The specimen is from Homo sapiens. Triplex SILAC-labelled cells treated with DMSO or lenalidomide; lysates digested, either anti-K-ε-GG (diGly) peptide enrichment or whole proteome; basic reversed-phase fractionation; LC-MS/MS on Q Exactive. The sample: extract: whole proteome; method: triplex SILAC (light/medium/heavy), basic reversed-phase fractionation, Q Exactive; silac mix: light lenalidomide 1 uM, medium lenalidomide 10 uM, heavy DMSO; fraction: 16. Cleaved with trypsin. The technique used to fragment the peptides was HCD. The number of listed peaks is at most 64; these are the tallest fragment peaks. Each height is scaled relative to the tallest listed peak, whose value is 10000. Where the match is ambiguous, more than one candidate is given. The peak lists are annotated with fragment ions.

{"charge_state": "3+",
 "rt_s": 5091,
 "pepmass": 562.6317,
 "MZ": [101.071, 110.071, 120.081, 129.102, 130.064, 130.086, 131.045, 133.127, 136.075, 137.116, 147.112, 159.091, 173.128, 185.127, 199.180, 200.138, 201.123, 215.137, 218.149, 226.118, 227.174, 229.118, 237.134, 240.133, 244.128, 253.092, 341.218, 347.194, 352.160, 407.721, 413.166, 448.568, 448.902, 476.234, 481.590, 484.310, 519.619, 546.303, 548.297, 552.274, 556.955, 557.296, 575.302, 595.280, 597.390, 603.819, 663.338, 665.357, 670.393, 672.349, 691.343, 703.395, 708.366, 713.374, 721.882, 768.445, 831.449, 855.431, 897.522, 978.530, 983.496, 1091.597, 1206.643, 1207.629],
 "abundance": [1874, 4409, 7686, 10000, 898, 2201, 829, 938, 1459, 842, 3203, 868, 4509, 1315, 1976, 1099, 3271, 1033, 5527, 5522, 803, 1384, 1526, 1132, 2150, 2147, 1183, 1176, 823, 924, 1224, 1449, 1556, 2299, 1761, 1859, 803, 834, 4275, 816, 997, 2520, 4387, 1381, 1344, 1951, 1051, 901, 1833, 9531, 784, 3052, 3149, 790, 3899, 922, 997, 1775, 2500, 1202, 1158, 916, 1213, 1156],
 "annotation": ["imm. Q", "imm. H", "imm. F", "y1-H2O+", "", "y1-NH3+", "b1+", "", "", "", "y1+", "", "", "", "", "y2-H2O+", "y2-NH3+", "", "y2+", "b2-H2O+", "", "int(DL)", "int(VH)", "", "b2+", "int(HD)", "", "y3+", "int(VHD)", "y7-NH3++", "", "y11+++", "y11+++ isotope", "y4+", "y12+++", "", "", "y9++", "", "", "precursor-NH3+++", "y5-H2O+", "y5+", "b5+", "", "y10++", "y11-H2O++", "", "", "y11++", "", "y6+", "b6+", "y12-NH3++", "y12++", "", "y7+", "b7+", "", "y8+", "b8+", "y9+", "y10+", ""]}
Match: (carb)-SLVHDLFQKVEEAK
Certainty: confident
Could also be: none in contention
Modified residues: carbamylation on the N-terminus | Precursor mass error: -3.1 ppm | Share of listed intensity explained: 75% | Source protein: Structural maintenance of chromosomes protein 4 (SMC4, Q9NTJ3) | Organism: Homo sapiens | Residues the ladder does not order: none